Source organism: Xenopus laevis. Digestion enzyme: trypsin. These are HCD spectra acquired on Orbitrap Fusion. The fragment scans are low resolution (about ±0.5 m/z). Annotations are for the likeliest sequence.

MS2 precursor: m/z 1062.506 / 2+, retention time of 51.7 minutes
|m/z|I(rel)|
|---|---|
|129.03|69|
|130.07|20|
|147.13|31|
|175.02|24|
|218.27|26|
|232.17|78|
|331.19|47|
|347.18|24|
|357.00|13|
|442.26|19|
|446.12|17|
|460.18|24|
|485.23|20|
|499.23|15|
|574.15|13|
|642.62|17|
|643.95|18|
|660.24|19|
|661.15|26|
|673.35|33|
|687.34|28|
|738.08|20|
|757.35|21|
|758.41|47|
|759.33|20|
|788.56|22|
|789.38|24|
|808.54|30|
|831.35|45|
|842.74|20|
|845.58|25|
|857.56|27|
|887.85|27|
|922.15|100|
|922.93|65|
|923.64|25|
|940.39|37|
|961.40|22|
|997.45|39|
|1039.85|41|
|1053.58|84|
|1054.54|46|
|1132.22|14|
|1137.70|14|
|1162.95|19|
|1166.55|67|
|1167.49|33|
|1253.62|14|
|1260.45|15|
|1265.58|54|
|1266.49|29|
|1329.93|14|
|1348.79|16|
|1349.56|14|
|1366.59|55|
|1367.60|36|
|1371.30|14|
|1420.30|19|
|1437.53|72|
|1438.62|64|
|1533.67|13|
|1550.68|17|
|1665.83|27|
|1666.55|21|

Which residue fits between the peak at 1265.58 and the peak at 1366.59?
It works out to 101.01, which fits threonine (T) (residue mass 101.05).

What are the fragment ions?
175.02 (a2 or y1), 232.17 (y2), 331.19 (b3), 347.18 (y3), 442.26 (b4-H2O or y4-H2O), 460.18 (b4 or y4), 574.15 (b5 or y5), 687.34 (b6), 758.41 (b7), 759.33 (b7 M+1), 808.54 (y7), 961.40 (y17++), 1053.58 (parent-H2O++), 1166.55 (y10), 1167.49 (y10 M+1), 1265.58 (y11), 1266.49 (y11 M+1), 1366.59 (y12), 1367.60 (y12 M+1), 1437.53 (y13), 1438.62 (y13 M+1), 1533.67 (b14-NH3), 1550.68 (b14 or y14)

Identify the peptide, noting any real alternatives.
AMKENLATVEDNFSNIDGR - 99%

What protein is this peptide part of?
Dynactin subunit 2-A (dctn2-a, Q66J30), residues 379 to 397 (shared; other genes: 2).